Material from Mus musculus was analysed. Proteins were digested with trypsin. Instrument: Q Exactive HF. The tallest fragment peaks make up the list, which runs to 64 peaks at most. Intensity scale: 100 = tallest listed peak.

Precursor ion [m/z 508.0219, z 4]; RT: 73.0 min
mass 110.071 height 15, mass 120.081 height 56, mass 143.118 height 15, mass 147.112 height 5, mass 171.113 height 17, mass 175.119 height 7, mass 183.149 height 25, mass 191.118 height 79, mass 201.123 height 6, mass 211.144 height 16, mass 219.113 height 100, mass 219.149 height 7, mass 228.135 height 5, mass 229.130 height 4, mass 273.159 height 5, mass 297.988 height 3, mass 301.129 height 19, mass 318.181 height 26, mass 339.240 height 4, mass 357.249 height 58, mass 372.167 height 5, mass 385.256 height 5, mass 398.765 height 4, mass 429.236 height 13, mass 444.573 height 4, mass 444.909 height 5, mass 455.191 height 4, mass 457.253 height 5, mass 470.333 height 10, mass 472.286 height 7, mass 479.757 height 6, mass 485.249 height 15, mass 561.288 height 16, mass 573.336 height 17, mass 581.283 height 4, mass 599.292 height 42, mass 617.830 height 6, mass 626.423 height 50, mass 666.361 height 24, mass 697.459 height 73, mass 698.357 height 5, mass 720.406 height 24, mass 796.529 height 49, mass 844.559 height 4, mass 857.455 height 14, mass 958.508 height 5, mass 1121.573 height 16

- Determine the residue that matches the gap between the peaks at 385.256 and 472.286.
  Between the peaks lies a gap of 87.030, matching serine (S), for which the residue mass is 87.032.

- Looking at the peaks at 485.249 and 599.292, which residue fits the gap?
  The separation is 114.043, consistent with asparagine (N) at residue mass 114.043.

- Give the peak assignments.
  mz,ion
175.119,y1
385.256,y3
472.286,y4
573.336,y5
720.406,y6
857.455,y7
429.236,y7 2+
958.508,y8
479.757,y8 2+
1121.573,y9
561.288,y9 2+
617.830,y10 2+
666.361,y11 2+
444.573,y11 3+
301.129,b2
372.167,b3
485.249,b4
599.292,b5
698.357,b6
228.135,y4-NH3 2+
581.283,b5-H2O
457.253,a4
110.071,immonium H
120.081,immonium F
444.909,y11 3+ isotope

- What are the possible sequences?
  HYALNVPLYTHFTSPIR, confident, 99%
Further peaks fit a co-eluting peptide: AFVAGVLPLK (2+), giving y1 147.112, b2 219.113, b3 318.181, y3 357.249, y4 470.333, y6 626.423, y7 697.459, y8 796.529